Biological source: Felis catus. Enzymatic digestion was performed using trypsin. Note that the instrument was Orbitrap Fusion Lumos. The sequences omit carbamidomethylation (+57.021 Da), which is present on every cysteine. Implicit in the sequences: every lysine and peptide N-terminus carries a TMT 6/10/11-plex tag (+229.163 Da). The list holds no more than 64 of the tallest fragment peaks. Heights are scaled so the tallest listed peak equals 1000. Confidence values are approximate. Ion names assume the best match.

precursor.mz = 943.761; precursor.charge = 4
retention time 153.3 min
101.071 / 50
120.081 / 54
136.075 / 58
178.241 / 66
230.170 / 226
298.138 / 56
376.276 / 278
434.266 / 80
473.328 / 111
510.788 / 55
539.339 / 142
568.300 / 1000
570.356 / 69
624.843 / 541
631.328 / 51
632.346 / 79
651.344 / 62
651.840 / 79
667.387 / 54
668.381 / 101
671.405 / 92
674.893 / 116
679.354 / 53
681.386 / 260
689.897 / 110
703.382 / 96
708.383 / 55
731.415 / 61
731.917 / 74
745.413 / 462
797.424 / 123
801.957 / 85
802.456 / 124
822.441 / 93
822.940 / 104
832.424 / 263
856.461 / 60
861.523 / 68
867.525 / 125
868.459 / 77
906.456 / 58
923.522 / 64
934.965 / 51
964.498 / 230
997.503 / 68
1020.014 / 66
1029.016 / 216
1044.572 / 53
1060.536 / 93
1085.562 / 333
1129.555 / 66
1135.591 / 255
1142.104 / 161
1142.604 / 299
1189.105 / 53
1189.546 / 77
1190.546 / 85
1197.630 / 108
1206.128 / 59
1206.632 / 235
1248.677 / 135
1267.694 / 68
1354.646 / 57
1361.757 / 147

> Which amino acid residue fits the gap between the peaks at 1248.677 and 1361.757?
The observed gap, 113.080, agrees with the residue mass of leucine or isoleucine (L/I), 113.084.

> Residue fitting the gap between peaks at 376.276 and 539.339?
Observed 163.063, residue mass 163.063, matched to tyrosine (Y).

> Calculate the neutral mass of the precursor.
With 1.00728 as the proton mass, (m/z − 1.00728) × 4 = 3771.015 Da.

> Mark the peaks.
{"y1 +K": 376.276, "y2 +Y": 539.339, "y3 +E": 668.381, "y4 +E": 797.424, "y5 +A": 868.459, "y6 +E": 997.503, "y9 +DLE": 1354.646, "y10^2 +K": 856.461, "y12^2 +SE": 964.498, "y13^2 +E": 1029.016, "y14^2 +L": 1085.562, "y15^2 +L": 1142.104, "y16^2 +Q": 1206.128, "b7^2": 510.788, "b8 +D": 1135.591, "b8^2": 568.300, "b9 +L": 1248.677, "b9^2": 624.843, "b10 +L": 1361.757, "b10^2": 681.386, "b11^2 +Q": 745.413, "b12^2 +L": 801.957, "y13-18^2": 1020.014, "y16-17^2": 1197.630, "internal ESEK": 703.382, "imm. Q": 101.071, "imm. Y": 136.075, "intact tag": 230.170, "b12^2 iso1": 802.456, "y15^2 iso1": 1142.604}

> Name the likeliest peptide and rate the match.
RLEAAYSDLLQLLESEKDLEEAEEYK 0.99

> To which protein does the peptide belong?
Tubulin-specific chaperone A (TBCA, A0ABI7YUD5), residues 70 to 95.

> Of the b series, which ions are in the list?
b7, b8, b9, b10, b11 and b12.